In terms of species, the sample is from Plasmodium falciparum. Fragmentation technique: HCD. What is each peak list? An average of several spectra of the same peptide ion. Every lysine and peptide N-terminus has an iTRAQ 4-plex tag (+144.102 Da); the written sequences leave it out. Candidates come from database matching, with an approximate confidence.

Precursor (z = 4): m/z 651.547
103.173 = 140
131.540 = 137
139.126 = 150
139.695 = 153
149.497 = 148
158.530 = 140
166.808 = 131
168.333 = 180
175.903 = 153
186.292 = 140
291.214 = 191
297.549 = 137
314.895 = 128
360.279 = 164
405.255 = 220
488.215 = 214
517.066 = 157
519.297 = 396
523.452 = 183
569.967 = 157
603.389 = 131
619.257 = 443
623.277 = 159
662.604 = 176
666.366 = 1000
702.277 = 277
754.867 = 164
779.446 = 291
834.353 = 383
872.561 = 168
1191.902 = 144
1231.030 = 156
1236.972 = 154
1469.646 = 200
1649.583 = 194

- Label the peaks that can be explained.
  291.214 = y1 +K | 405.255 = y2 +N | 519.297 = y3 +N | 666.366 = y4 +F | 779.446 = y5 +I | 754.867 = y11++ | 488.215 = b3 +NND | 619.257 = b4 +M | 834.353 = b6 +TN

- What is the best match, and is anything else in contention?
  NNDMTNFNDEENNQIFNNK
Reliability: 99%

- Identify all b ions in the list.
  b3, b4 and b6.

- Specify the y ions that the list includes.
  y1, y2, y3, y4, y5 and y11.